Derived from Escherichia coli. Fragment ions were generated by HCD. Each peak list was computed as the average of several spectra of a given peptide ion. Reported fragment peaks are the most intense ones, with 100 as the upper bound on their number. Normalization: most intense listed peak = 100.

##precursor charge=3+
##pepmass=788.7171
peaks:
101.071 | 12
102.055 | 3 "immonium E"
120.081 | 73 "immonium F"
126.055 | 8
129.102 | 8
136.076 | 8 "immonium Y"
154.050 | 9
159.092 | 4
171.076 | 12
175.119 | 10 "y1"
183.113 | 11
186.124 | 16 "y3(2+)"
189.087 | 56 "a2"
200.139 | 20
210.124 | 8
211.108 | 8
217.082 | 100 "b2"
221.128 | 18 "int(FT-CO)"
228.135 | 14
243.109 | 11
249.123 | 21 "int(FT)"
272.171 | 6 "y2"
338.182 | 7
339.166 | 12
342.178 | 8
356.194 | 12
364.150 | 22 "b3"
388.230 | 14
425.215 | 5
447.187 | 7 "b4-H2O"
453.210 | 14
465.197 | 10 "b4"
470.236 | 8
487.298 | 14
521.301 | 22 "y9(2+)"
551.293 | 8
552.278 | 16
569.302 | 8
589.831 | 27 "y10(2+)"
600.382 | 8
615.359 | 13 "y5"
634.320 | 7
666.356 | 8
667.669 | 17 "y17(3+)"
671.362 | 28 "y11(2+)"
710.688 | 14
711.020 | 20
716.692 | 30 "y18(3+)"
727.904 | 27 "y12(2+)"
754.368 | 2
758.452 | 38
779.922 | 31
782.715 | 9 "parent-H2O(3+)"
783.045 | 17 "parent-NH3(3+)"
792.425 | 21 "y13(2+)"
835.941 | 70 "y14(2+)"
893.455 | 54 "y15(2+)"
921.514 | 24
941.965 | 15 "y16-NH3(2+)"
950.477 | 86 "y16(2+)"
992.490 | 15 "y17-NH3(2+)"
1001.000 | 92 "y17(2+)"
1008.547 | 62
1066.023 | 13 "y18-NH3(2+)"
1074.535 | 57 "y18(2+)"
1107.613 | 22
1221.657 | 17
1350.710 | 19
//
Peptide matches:
* SEFTNDSELYHGNRVPFVPR (99%)
Bond coverage: 14 of 19